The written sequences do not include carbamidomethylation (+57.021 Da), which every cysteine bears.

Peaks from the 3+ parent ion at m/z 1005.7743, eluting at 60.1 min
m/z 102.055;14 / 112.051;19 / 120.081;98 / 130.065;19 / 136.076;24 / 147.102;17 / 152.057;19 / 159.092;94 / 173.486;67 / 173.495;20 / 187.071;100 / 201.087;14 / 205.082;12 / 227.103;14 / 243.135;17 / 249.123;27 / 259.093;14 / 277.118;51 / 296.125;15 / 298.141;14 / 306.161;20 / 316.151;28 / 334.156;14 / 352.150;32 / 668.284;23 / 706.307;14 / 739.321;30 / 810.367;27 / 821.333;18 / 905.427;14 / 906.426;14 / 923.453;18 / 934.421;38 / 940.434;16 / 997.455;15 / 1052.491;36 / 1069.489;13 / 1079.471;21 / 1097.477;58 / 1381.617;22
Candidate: SDLFQDDLYPDTAGPEAALEAEEWFEG (high, 90%)
Molecular formula: C135H187N29O50
Monoisotopic mass: 3014.2982 Da
Matched intensity: 67%
Protein match: Coronin-1C (CORO1C, Q9ULV4)
Protein positions: 354-380
Termini: one end was not made by the enzyme
Residues the ladder does not order: S1-L3, F4-D6, P10-W24, E26-G27
Annotation: y2-H2O 187.071, Imm-F 120.081, Imm-W 159.092, b9 1097.477, int FE 277.118, b8 934.421, y3 352.150, b3 316.151, int FE-CO 249.123, Imm-Y 136.076, b9-H2O 1079.471, int WF-CO 306.161, b7 821.333, int LE 243.135, int PE 227.103, a8 906.426, int EE 259.093, b3-H2O 298.141, Imm-E 102.055, int EA 201.087, b6 706.307, int WF 334.156, a9 1069.489, y2 205.082

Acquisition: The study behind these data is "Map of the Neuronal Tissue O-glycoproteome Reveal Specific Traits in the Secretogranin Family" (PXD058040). The sample originates from Homo sapiens. Recorded for this sample: strain: SH-SY5Y; material: conditioned culture medium (secretome); genotype: wild type; medium: serum-free RPMI. Enzyme: trypsin. MS instrument: Orbitrap Fusion | fragmentation: HCD.